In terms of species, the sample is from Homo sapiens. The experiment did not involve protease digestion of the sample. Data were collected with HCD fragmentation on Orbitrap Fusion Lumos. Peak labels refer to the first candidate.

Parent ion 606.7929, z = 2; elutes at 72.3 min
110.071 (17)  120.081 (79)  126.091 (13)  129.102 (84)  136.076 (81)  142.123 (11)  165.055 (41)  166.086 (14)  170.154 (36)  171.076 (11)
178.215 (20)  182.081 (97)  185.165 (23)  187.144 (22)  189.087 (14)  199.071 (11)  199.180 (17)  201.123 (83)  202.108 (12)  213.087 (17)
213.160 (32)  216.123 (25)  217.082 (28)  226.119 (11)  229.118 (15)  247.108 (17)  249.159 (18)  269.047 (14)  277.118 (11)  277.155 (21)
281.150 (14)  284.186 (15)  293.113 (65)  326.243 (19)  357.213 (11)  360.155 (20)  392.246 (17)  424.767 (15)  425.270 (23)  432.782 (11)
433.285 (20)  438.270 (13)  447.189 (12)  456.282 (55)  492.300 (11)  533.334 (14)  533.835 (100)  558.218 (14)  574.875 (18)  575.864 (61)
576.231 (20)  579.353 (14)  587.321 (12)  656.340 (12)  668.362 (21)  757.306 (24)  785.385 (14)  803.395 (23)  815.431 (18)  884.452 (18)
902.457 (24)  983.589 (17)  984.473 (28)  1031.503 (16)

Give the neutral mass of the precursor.
With 1.00728 as the proton mass, (m/z − 1.00728) × 2 = 1211.571 Da.

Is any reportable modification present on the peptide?
No modifications to list.

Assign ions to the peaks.
120.081 = immonium F; 136.076 = immonium Y; 182.081 = y1; 201.123 = a2; 229.118 = b2; 293.113 = y2-H2O; 357.213 = b3; 360.155 = PDF internal; 438.270 = b4-H2O; 447.189 = PDFS internal; 456.282 = b4; 576.231 = PDFSE internal; 668.362 = b6; 757.306 = y6; 815.431 = b7; 884.452 = b8-H2O; 902.457 = b8; 984.473 = y8; 1031.503 = b9

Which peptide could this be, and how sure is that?
DIKVPDFSEY - secure